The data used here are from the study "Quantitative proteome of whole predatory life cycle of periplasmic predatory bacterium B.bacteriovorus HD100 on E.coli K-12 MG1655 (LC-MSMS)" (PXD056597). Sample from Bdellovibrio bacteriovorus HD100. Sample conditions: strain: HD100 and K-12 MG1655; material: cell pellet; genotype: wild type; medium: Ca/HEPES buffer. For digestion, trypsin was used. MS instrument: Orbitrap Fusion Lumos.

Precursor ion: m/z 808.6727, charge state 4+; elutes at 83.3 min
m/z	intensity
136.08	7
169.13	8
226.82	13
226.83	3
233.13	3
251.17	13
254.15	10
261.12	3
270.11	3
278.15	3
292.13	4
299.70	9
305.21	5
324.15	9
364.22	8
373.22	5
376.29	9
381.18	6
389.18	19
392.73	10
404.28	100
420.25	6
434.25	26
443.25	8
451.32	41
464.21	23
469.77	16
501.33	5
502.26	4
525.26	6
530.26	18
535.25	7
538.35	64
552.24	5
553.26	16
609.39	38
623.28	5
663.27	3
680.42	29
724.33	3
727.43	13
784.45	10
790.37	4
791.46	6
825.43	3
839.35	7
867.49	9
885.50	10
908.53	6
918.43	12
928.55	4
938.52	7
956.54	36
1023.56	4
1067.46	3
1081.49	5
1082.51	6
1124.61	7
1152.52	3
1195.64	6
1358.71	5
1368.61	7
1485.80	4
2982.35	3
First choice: (+304.21)-VPPEGTAPVGFEPYQYATDVEAASK(+304.21)
Match confidence: 0.99
PTMs: a TMTpro tag on the N-terminus and a TMTpro tag on K25
Formula: C135[13C]14H225N29[15N]4O46
Calculated monoisotopic mass: 3230.6633 Da
Mass error: -0.5 ppm
Share of listed intensity explained: 73%
Bond coverage: 17 of 24
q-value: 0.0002
Protein match: Cytochrome c domain-containing protein (Bd1611, Q6MML6)
Taxon: Bdellovibrio bacteriovorus
Neutral mass: 3230.662 Da
Peak identities: 404.28 is b1, 538.35 is y2, 451.32 is y1, 609.39 is y3, 956.54 is b7, 680.42 is y4, 464.21 is int QYAT, 389.18 is int PYQ, 530.26 is int PVGFE, 553.26 is int PPEGTA, 727.43 is b4, 885.50 is b6, 254.15 is int PVG, 784.45 is b5, 376.29 is a1, 867.49 is b6-18, 324.15 is int PPE, 1124.61 is y8, 136.08 is Imm-Y, 938.52 is b7-18, 908.53 is y6, 1195.64 is y9, 791.46 is y5-18, 381.18 is int PPEG, 552.24 is int PYQY, 501.33 is b2, 623.28 is int PYQYA, 305.21 is tag ion, 1358.71 is y10, 1023.56 is y7, 928.55 is a7, 292.13 is int YQ, 1485.80 is b12, 233.13 is int PY-28, 261.12 is int PY, 825.43 is y12^2, 724.33 is int PYQYAT